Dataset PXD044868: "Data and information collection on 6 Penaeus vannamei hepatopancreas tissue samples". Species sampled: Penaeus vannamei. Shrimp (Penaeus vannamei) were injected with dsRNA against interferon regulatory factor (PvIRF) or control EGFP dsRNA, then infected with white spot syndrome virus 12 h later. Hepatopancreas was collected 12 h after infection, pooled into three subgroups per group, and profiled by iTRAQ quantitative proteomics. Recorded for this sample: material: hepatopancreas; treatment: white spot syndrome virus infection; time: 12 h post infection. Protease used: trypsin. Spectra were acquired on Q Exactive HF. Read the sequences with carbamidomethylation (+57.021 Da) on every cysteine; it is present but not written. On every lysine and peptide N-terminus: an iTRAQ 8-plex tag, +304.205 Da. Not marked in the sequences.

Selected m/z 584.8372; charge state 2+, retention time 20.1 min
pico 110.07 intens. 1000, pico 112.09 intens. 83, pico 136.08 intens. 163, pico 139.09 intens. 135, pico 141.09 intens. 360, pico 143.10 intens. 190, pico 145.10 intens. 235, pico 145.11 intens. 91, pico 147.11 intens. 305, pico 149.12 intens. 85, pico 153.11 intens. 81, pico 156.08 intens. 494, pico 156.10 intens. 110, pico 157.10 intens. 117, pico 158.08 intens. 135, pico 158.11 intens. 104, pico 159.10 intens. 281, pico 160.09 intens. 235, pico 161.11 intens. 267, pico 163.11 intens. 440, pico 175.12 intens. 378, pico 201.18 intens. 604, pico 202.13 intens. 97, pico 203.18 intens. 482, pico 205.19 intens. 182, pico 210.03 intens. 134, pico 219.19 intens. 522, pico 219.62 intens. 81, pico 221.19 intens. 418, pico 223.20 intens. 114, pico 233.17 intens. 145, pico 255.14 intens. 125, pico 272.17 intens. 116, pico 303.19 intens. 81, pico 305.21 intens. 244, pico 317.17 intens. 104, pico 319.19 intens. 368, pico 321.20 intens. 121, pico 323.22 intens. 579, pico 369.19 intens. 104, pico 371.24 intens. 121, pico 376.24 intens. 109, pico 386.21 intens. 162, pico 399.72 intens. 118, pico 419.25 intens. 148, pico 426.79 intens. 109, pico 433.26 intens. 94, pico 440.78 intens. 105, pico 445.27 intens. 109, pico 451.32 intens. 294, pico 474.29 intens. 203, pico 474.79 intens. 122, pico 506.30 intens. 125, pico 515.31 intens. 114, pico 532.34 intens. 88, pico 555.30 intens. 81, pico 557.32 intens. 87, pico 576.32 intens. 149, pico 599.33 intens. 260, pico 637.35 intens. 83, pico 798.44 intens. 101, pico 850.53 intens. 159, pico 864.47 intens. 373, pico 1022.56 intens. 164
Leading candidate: NLHEVPR (more likely than not, 65%)
Precursor neutral mass: 1167.660 Da
Ions assigned:
| m/z | ion |
|---|---|
| 110.07 | immonium H |
| 175.12 | y1 |
| 576.32 | precursor-NH3 2+ |
| 419.25 | b1 |
| 255.14 | y2-NH3 |
| 371.24 | y3 |
| 399.72 | b4 2+ |
| 272.17 | y2 |
| 515.31 | b2-NH3 |
| 798.44 | b4 |
| 532.34 | b2 |
| 637.35 | y5 |
| 112.09 | immonium R-NH3 |